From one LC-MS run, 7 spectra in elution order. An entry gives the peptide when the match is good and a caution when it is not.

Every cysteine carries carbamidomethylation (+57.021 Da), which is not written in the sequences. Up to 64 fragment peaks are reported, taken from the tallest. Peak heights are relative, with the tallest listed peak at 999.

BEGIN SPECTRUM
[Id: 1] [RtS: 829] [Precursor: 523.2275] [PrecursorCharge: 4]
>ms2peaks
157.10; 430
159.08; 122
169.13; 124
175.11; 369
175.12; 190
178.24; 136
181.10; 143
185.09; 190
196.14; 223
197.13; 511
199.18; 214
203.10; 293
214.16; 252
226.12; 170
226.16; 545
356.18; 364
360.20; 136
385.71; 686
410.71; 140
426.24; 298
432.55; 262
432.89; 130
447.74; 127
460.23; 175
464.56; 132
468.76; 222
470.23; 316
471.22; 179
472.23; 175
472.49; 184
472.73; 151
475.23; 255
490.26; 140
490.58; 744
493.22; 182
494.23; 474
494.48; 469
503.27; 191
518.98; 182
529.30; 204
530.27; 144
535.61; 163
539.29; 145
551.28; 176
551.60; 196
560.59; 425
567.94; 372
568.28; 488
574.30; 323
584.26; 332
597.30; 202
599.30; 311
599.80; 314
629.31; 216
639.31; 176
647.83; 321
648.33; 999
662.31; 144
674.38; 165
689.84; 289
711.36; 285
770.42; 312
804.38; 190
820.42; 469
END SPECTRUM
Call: QIASDS[Phospho]PHAS[Phospho]PKHVDANR, possible; alternatively QIAS[Phospho]DSPHAS[Phospho]PKHVDANR, unlikely
Localization is not certain.
Assignments under the best match:
  175.12 y1
  214.16 a2
  356.18 y6^2+
  360.20 y3
  460.23 y8-NH3^2+
  468.76 y8^2+
  470.23 y12^3+
  475.23 y4
  503.27 y9-H3PO4^2+
  574.30 y5
  584.26 b6-H3PO4
  711.36 y6

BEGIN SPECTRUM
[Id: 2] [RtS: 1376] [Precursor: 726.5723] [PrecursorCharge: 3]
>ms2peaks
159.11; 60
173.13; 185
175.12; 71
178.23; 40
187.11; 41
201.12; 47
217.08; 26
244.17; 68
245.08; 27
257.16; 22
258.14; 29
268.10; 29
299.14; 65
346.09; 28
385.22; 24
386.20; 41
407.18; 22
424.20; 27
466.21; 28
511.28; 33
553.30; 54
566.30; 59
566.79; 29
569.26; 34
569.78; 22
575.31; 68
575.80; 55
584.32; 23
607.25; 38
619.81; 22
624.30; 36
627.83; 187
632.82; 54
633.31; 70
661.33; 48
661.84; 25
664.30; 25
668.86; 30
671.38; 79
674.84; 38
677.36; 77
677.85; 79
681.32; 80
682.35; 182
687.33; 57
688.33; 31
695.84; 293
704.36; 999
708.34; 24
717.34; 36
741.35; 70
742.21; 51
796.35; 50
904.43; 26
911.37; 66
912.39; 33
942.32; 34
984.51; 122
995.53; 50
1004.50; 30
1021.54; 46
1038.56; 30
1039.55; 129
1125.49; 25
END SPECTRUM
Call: SLDS[Phospho]DES[Phospho]EDEDDDYQQK, likely; alternatively S[Phospho]LDSDES[Phospho]EDEDDDYQQK, unlikely
Localization is not certain.
Assignments under the best match:
  173.13 a2
  201.12 b2
  257.16 y2-H2O
  258.14 y2-NH3
  386.20 y3-NH3
  566.30 y4
  664.30 y5-NH3
  681.32 y5
  796.35 y6
  911.37 y7

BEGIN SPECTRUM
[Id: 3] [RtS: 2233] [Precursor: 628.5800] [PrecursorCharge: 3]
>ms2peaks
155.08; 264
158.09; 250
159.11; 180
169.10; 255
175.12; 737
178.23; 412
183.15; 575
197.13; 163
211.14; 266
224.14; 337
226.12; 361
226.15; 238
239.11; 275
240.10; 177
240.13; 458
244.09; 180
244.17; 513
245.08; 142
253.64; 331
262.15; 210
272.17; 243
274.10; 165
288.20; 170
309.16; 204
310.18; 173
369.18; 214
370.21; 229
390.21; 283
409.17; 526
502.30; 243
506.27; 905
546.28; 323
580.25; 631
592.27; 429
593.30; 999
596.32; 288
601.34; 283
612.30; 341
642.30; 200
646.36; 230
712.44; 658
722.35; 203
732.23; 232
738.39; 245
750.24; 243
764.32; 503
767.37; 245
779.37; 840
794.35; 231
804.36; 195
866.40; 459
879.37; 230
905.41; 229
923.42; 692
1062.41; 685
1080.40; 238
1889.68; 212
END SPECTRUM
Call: THSTS[Phospho]S[Phospho]SIGSGESPFSR, unlikely; alternatively THS[Phospho]TSS[Phospho]SIGSGESPFSR, unlikely; alternatively THS[Phospho]TS[Phospho]SSIGSGESPFSR, unlikely; alternatively THS[Phospho]TSSS[Phospho]IGSGESPFSR, unlikely
Localization is not certain.
Assignments under the best match:
  158.09 y1-NH3
  175.12 y1
  239.11 b2
  253.64 y4^2+
  262.15 y2
  274.10 int. SGE
  506.27 y4
  593.30 y5
  722.35 y6
  750.24 b7-H3PO4
  779.37 y7
  866.40 y8
  905.41 y9-H2O
  923.42 y9

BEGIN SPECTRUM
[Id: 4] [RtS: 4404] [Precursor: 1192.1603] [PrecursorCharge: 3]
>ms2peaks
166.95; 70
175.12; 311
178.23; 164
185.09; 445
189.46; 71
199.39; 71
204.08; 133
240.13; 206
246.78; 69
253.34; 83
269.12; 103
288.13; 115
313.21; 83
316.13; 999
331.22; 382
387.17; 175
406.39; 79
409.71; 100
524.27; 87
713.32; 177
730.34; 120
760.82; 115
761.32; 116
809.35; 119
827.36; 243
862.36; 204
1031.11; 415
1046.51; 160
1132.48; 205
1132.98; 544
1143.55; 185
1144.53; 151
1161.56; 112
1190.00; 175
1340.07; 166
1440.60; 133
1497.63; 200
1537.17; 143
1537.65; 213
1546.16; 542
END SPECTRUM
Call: [Acetyl]-AAMAPGGGGSGSGVNPFLS[Phospho]DSDEDDDEVAATEDRR, possible; alternatively [Acetyl]-AAMAPGGGGSGSGVNPFLSDS[Phospho]DEDDDEVAATEDRR, unlikely
Localization is not certain.
Assignments under the best match:
  175.12 y1
  185.09 b2
  269.12 int. PGGG
  288.13 a3
  313.21 y2-H2O
  316.13 b3
  331.22 y2
  387.17 b4
  409.71 y7^2+
  730.34 y6-NH3
  760.82 y13^2+
  761.32 y13^2+ iso1
  1046.51 y9
  1132.48 y20-H3PO4^2+
  1132.98 y20-H3PO4^2+ iso1
  1143.55 y10-H2O
  1144.53 y10-NH3

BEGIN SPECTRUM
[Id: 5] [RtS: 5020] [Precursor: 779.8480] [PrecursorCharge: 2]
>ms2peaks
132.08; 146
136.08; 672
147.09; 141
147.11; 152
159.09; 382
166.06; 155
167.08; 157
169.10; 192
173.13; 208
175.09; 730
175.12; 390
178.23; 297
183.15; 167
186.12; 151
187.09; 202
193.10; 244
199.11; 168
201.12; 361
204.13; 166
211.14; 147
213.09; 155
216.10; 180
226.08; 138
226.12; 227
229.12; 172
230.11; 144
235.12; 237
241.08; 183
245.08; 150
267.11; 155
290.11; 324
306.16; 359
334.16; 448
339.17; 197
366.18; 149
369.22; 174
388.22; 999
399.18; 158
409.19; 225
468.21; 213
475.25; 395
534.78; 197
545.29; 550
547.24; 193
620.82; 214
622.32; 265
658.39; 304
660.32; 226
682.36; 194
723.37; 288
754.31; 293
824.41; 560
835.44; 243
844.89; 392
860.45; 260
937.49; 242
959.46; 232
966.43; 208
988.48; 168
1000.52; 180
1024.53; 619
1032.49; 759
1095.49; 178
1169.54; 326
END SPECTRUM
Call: GYS[Phospho]FSLTTFSPSGK, confident
Assignments:
  136.08 imm(Y)
  147.11 y1
  186.12 y2-H2O
  193.10 a2
  204.13 y2
  290.11 b3-H3PO4
  388.22 y4
  475.25 y5
  620.82 y12-H3PO4^2+
  622.32 y6
  723.37 y7
  824.41 y8
  937.49 y9
  1024.53 y10

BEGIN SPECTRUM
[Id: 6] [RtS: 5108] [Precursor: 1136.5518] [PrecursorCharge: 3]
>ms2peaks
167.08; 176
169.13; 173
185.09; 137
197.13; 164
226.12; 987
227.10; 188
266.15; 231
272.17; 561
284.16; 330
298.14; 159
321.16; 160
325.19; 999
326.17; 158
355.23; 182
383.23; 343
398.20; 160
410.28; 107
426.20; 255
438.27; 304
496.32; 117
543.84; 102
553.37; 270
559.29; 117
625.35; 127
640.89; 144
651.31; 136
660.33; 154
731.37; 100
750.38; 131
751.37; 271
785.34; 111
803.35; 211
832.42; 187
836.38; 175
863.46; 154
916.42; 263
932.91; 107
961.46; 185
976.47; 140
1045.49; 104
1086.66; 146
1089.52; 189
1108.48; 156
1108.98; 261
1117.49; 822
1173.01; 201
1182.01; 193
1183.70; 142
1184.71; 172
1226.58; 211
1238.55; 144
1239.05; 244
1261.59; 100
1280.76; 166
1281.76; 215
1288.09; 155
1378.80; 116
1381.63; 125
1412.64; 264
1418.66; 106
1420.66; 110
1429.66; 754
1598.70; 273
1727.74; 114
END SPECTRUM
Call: YSVHSIDTAATSTT[Phospho]PPGS[Phospho]PPPPPPLPEPPVLK, unlikely; alternatively YSVHSIDTAATS[Phospho]TTPPGS[Phospho]PPPPPPLPEPPVLK, unlikely; alternatively YSVHSIDTAAT[Phospho]STTPPGS[Phospho]PPPPPPLPEPPVLK, unlikely; alternatively YSVHSIDTAATST[Phospho]TPPGS[Phospho]PPPPPPLPEPPVLK, unlikely
Localization is not certain.
Assignments under the best match:
  438.27 y8-NH3^2+
  543.84 y10^2+
  553.37 y5
  640.89 y12^2+
  1045.49 b10
  1086.66 y10
  1183.70 y11
  1184.71 y11 iso1
  1280.76 y12
  1281.76 y12 iso1

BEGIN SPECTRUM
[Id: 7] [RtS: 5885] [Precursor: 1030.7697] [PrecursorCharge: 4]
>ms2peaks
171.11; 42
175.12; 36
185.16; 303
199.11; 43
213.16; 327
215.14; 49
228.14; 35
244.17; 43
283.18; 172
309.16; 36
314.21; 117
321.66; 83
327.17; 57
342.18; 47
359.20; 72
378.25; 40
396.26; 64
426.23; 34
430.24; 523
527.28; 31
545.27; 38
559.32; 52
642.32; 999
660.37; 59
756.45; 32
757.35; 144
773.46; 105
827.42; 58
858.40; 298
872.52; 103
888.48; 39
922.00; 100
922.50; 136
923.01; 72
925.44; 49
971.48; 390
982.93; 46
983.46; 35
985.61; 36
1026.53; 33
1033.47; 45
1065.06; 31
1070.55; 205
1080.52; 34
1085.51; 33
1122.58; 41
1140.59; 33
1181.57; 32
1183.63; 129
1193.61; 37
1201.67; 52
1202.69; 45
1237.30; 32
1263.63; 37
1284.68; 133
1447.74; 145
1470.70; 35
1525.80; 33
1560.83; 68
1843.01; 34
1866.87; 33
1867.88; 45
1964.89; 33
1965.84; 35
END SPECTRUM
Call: VLTPTQVMNRPSSIS[Phospho]WDGLDPGKLYTLVLTDPDAPSR, unlikely; alternatively VLTPTQVMNRPSS[Phospho]ISWDGLDPGKLYTLVLTDPDAPSR, unlikely; alternatively VLTPTQVMNRPS[Phospho]SISWDGLDPGKLYTLVLTDPDAPSR, unlikely; alternatively VLTPT[Phospho]QVMNRPSSISWDGLDPGKLYTLVLTDPDAPSR, unlikely
Localization is not certain.
Assignments under the best match:
  171.11 int. GL
  175.12 y1
  185.16 a2
  199.11 int. TP
  213.16 b2
  215.14 int. LT
  228.14 int. QV
  283.18 int. PGK
  309.16 int. PTQ-H2O
  314.21 b3
  321.66 y6^2+
  327.17 int. PTQ
  342.18 y3-NH3
  359.20 y3
  396.26 int. PGKL
  426.23 int. PTQV
  430.24 y4
  545.27 y5
  559.32 int. PGKLY
  642.32 y6
  660.37 int. PGKLYT
  757.35 y7
  858.40 y8
  922.00 y17^2+
  922.50 y17^2+ iso1
  971.48 y9
  1070.55 y10
  1183.63 y11
  1284.68 y12
  1447.74 y13
  1560.83 y14
  1843.01 y17

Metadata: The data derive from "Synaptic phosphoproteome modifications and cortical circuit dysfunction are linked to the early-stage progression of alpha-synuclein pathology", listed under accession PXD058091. The sample originates from Mus musculus. Sample conditions: strain: C57; material: sensorimotor cortex homogenate; treatment: alpha-synuclein preformed fibrils; time: 3 months post-injection; extract: phosphopeptide enrichment (PolyMAC). enzyme=trypsin. Instrument = Orbitrap Fusion Lumos; fragmentation = HCD.